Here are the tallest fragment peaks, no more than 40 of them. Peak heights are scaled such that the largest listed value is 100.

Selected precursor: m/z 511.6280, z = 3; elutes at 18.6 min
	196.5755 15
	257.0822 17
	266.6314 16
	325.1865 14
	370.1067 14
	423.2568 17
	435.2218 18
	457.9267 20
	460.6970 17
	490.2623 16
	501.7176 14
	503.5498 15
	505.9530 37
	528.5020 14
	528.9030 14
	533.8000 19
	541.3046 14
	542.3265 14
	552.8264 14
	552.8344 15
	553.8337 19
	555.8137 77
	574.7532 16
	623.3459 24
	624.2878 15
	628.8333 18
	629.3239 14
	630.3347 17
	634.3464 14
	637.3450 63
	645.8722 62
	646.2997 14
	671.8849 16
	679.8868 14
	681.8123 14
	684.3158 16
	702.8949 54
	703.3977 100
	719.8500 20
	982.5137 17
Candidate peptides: {"KNWQNVRALYIK": "90%"}
Modifications: none
Chemical formula: C71H113N21O17
Cleavages seen: 5 of 11
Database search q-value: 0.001
Taxon: Mus musculus
Residues the ladder does not order: Q4-L9, I11-K12
Identified fragments: 423.2568 = y3, 490.2623 = b8-H2O²⁺, 505.9530 = prec-NH3³⁺, 552.8264 = y9²⁺, 555.8137 = b9²⁺, 628.8333 = b10-NH3²⁺, 637.3450 = b10²⁺, 645.8722 = y10²⁺, 702.8949 = y11²⁺

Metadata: The analysed material came from Mus musculus. Experimental condition: material: kidney; extract: endogenous peptide extract. The peptides were not produced by a protease digestion step. Recorded on timsTOF HT.